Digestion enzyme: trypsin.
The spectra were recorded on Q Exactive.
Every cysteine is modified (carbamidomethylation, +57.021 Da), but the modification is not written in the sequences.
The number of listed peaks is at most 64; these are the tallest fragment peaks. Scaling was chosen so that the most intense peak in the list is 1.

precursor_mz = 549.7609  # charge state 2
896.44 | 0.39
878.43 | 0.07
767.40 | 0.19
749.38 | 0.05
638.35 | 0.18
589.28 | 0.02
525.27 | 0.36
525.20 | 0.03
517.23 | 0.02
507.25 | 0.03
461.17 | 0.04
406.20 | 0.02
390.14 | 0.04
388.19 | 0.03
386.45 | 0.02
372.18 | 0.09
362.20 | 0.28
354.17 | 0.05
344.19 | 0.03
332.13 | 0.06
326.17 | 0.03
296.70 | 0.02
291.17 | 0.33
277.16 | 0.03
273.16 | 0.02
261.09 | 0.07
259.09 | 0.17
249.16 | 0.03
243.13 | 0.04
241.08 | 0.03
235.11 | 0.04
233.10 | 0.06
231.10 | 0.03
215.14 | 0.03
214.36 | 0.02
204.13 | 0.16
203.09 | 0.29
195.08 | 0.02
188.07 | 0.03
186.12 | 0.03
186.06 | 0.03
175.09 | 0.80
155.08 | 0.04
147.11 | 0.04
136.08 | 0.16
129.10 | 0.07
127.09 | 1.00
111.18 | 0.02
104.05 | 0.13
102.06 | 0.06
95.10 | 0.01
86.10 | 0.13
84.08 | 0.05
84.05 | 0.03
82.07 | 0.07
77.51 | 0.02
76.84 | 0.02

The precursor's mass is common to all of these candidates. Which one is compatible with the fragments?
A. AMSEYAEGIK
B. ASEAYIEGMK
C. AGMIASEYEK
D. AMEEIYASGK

Which one? D, AMEEIYASGK. Ion types: b and y; matched: 3 for A, 2 for B, 1 for C and 11 for D.

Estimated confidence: secure
Annotated peaks: {"y1": 147.11, "y2": 204.13, "y3": 291.17, "y4": 362.20, "y5": 525.27, "y6": 638.35, "y7": 767.40, "y8": 896.44, "b2": 203.09, "b3": 332.13, "b4": 461.17, "y1-H2O": 129.10, "y2-H2O": 186.12, "y3-H2O": 273.16, "y4-H2O": 344.19, "y5-H2O": 507.25, "y7-H2O": 749.38, "y8-H2O": 878.43, "a2": 175.09, "internal EI-CO": 215.14, "internal EE-CO": 231.10, "internal ME-CO": 233.10, "internal YA": 235.11, "internal EE-H2O": 241.08, "internal EI": 243.13, "internal IY-CO": 249.16, "internal EE": 259.09, "internal ME": 261.09, "internal IY": 277.16, "internal EEI-H2O": 354.17, "internal EEI": 372.18, "internal EIY-H2O": 388.19, "internal MEE": 390.14, "internal EIY": 406.20, "imm. E-H2O": 84.05, "imm. K-NH3": 84.08, "imm. L/I": 86.10, "imm. E": 102.06, "imm. M": 104.05, "imm. Y": 136.08}